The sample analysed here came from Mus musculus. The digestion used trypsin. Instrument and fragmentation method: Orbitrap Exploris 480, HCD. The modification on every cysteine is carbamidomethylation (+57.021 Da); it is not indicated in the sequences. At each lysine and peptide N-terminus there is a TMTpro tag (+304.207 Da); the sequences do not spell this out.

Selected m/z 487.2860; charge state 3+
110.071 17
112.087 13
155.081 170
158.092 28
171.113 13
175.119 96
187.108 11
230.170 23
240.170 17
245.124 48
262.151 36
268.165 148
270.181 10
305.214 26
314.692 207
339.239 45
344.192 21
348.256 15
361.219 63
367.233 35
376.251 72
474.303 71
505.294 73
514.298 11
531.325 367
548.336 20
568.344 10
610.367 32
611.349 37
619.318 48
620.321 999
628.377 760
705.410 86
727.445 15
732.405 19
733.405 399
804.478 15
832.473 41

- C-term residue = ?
  Arginine (R).

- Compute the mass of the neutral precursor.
  The value is 1458.836 Da, the product of (m/z − 1.00728) and 3.

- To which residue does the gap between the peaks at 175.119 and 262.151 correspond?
  Observed difference: 87.032. Matching residue: serine (S). Residue mass: 87.032.

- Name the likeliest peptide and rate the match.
  AEDLVPGLVSR
Chance of being right: 99%

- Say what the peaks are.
  112.087 → immonium R-NH3
155.081 → internal-PG
158.092 → y(1)-NH3
171.113 → internal-GL
175.119 → y(1)
187.108 → internal-VS
245.124 → y(2)-NH3
262.151 → y(2)
268.165 → internal-PGL
270.181 → internal-GLV
305.214 → tag ion
314.692 → y(6)^2+
344.192 → y(3)-NH3
348.256 → a(1)
361.219 → y(3)
367.233 → internal-LVPG
376.251 → b(1)
474.303 → y(4)
505.294 → b(2)
514.298 → y(5)-NH3
531.325 → y(5)
610.367 → y(6)-H2O
611.349 → y(6)-NH3
620.321 → b(3)
628.377 → y(6)
705.410 → a(4)
727.445 → y(7)
733.405 → b(4)
804.478 → a(5)
832.473 → b(5)